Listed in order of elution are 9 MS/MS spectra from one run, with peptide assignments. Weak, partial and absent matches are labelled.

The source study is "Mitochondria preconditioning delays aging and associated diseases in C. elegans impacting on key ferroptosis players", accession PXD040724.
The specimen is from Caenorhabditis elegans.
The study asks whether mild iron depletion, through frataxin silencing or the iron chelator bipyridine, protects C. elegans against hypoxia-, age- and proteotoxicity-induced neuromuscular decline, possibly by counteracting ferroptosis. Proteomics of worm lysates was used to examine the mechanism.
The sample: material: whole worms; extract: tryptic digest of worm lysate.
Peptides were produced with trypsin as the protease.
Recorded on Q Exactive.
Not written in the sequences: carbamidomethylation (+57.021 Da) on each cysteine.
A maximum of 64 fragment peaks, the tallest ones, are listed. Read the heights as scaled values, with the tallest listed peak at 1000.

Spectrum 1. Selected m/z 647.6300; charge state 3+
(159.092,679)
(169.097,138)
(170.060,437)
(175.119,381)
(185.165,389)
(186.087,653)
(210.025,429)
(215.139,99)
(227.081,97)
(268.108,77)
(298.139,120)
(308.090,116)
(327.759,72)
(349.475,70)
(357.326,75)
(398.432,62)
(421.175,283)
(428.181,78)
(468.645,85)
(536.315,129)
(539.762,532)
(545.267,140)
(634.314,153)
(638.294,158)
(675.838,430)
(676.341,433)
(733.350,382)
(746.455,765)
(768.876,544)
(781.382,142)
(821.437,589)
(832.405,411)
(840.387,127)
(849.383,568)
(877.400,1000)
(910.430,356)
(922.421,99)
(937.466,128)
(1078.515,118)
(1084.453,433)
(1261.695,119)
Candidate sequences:
* WGCADNTFRPPYYHR at M+1 99%
Chemical formula: C88H118N26O23S
Share of listed intensity explained: 38%
Backbone bonds with an ion: 7 of 14
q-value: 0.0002
Protein: Homogentisate 1,2-dioxygenase (hgo-1, Q9Y041)
Peaks accounted for:
imm. W: 159.092
y1: 175.119
y4: 638.294
y10(2+): 675.838
y10(2+) isotope: 676.341
y11(2+): 733.350
y12(2+): 768.876
y6: 832.405
y13-17(2+): 840.387
y14(2+): 877.400

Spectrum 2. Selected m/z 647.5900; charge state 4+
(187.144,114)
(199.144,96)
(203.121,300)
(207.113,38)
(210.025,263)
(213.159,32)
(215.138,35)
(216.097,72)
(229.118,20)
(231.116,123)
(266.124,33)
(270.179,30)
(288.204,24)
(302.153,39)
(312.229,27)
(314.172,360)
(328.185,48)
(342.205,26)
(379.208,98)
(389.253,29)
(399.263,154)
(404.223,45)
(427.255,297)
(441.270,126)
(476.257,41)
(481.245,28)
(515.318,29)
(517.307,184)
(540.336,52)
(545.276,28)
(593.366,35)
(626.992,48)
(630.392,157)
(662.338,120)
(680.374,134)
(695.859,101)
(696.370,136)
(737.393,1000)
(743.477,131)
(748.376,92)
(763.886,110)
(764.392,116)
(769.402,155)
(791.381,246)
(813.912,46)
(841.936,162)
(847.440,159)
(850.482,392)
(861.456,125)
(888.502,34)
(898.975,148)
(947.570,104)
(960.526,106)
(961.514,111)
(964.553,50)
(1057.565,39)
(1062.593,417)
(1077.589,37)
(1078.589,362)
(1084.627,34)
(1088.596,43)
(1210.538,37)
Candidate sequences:
* HAGLPWELGVAETHQVLTMNNLR at M+1 99%
Chemical formula: C114H180N34O33S
Share of listed intensity explained: 19%
Backbone bonds with an ion: 13 of 22
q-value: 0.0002
Protein: glutamate synthase (NADH) (CELE_W07E11.1, K8F7V7)
Peaks accounted for:
b3: 266.124
y2: 288.204
b4: 379.208
b5: 476.257
b9(2+): 481.245
b6: 662.338
y6: 748.376
y13(2+): 763.886
y13(2+) isotope: 764.392
b7: 791.381
b15(2+): 813.912
y15(2+): 841.936
y7: 861.456
y8: 960.526
b18-18(2+): 961.514
y9: 1088.596

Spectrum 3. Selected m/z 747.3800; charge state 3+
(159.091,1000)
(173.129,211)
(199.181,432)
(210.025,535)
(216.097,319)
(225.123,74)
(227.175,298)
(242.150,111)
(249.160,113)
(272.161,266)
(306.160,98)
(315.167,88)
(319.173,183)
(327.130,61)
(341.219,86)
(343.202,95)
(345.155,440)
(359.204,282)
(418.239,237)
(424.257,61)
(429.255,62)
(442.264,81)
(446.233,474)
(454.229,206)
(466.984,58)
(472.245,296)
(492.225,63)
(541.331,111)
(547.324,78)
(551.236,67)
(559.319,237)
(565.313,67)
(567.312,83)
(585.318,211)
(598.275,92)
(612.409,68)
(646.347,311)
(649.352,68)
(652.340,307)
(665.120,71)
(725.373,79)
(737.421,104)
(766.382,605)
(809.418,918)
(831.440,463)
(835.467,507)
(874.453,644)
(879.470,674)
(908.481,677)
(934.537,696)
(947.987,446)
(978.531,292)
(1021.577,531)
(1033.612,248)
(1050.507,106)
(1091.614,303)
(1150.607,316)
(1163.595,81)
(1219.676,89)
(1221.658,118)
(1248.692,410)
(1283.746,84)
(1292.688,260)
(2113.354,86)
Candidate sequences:
* TGWFSGPGDDKLVINSFVSGR at M+1 99%
Chemical formula: C101H151N27O31
Share of listed intensity explained: 32%
Backbone bonds with an ion: 10 of 20
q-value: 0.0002
Protein: Galectin (lec-12, Q5ZR27)
Peaks accounted for:
imm. W: 159.091
INS internal: 315.167
y3: 319.173
GPGD internal: 327.130
b3: 345.155
y4: 418.239
b4: 492.225
y5: 565.313
y6: 652.340
y7: 766.382
y17(2+): 874.453
y8: 879.470
y18(2+): 947.987
y9: 978.531
y10: 1091.614

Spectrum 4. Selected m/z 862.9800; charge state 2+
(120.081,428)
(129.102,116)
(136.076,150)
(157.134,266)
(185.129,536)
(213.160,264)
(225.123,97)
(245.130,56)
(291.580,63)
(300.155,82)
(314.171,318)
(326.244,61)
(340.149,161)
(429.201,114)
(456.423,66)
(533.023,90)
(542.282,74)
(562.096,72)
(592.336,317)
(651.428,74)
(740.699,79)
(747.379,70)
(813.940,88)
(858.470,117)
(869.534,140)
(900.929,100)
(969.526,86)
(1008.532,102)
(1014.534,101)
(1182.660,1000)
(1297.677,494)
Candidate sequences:
* ALELDPTDFALLHLR at M+1 90%
Chemical formula: C79H126N20O23
Share of listed intensity explained: 58%
Backbone bonds with an ion: 6 of 14
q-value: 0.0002
Protein: Regulator of microtubule dynamics protein 1 (rmd-1, P34560)
Peaks accounted for:
imm. F: 120.081
a2: 157.134
b2: 185.129
b3: 314.171
b5: 542.282
y5: 651.428
y7: 869.534
y10: 1182.660
y11: 1297.677

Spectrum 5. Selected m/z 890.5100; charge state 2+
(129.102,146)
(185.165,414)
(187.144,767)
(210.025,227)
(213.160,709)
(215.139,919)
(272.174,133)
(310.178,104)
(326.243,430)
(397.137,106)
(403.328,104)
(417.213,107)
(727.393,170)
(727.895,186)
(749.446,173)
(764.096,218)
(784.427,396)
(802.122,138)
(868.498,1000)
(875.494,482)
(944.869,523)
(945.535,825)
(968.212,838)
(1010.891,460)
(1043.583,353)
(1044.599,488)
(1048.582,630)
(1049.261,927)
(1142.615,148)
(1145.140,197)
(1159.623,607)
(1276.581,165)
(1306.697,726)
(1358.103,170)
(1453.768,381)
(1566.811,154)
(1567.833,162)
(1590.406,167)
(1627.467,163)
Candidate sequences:
* LVLFFDVAEETLVKR at M+1 90%
Chemical formula: C84H135N19O23
Share of listed intensity explained: 34%
Backbone bonds with an ion: 6 of 14
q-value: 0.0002
Protein: Adenylate kinase isoenzyme 1 (F38B2.4, Q20140)
Peaks accounted for:
a2: 185.165
b2: 213.160
b3: 326.243
y12(2+): 727.393
y12(2+) isotope: 727.895
y8: 945.535
y9: 1044.599
y10-17: 1142.615
y10: 1159.623
y11: 1306.697
y12: 1453.768

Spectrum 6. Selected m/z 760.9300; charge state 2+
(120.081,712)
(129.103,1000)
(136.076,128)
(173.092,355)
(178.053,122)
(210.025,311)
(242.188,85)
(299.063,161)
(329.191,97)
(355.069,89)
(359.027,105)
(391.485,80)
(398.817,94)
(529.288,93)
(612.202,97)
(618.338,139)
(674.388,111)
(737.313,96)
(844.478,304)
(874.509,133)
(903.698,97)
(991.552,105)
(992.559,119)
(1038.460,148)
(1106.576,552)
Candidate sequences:
* TALKDFWWALLR at M+1 80%
Peaks accounted for:
imm. F: 120.081
b2: 173.092
LK internal: 242.188
b5: 529.288
y10(2+): 674.388
y6: 844.478
y7: 991.552
y7 isotope: 992.559
y8: 1106.576

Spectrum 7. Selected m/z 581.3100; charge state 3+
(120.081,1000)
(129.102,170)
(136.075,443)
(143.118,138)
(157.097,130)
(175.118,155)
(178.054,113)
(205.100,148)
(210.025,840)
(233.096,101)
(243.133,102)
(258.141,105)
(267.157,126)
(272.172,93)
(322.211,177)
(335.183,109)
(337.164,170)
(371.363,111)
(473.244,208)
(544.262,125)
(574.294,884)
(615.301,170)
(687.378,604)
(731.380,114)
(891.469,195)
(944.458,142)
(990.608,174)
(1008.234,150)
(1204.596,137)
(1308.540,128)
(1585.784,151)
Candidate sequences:
* TMELVLYGFLTSNPR at M+1 99%
Chemical formula: C79H125N19O23S
Share of listed intensity explained: 55%
Backbone bonds with an ion: 7 of 14
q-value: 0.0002
Protein: Protein irg-7 (irg-7, A0A131MBU3)
Peaks accounted for:
imm. F: 120.081
imm. Y: 136.075
y1: 175.118
a2: 205.100
b2: 233.096
EL internal: 243.133
y2: 272.172
y6-18(2+): 335.183
y4: 473.244
b5: 574.294
b6: 687.378
y8: 891.469

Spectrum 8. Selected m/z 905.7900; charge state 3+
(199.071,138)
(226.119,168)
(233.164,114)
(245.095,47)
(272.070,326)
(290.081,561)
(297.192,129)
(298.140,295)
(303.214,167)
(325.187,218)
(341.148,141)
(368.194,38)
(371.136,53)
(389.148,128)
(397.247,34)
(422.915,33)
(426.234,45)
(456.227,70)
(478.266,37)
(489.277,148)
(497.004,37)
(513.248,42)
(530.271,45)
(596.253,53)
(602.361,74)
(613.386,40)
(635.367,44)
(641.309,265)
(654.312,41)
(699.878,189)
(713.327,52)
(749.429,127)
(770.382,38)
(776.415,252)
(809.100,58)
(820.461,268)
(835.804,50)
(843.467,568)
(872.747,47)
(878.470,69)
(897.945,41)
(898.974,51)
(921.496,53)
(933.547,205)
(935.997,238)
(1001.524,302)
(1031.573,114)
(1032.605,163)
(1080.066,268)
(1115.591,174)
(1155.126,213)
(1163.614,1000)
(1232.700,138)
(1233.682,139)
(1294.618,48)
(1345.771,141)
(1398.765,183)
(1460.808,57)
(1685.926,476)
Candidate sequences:
* ECVPAGVMGQPQDIAEVIAFLADRK at M+1 99%
Chemical formula: C118H192N32O37S2
Share of listed intensity explained: 63%
Backbone bonds with an ion: 14 of 24
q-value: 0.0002
Protein: DeHydrogenases, Short chain (CELE_D1054.8, Q18946)
Peaks accounted for:
QP internal: 226.119
b2-18: 272.070
b2: 290.081
y2: 303.214
VPAG internal: 325.187
PQD internal: 341.148
b3-18: 371.136
b3: 389.148
PAGVM internal: 456.227
y4: 489.277
PAGVMG internal: 513.248
b6-18: 596.253
y5: 602.361
PQDIAE internal: 654.312
b7: 713.327
y6: 749.429
y23(3+): 809.100
y7: 820.461
y15(2+): 843.467
y16-17(2+): 898.974
y8: 933.547
y17(2+): 935.997
y18(2+): 1001.524
y22(2+): 1163.614
y11: 1232.700
y12: 1345.771
y13: 1460.808
y15: 1685.926

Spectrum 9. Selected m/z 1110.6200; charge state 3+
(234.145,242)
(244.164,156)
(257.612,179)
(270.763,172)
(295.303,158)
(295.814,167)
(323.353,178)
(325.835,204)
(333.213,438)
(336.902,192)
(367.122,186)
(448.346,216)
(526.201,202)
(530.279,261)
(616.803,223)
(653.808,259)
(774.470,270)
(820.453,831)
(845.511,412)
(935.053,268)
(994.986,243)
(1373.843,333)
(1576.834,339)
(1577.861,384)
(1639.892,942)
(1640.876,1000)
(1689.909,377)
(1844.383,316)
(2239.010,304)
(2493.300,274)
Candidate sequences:
* LISDTLVEYTVKDVIPDLQNNIANLTIVSK at M+1 60%
Peaks accounted for:
y2: 234.145
y3: 333.213
b5: 530.279
y7: 774.470
y15(2+): 820.453
y8: 845.511
b14: 1576.834
y15: 1639.892
b15: 1689.909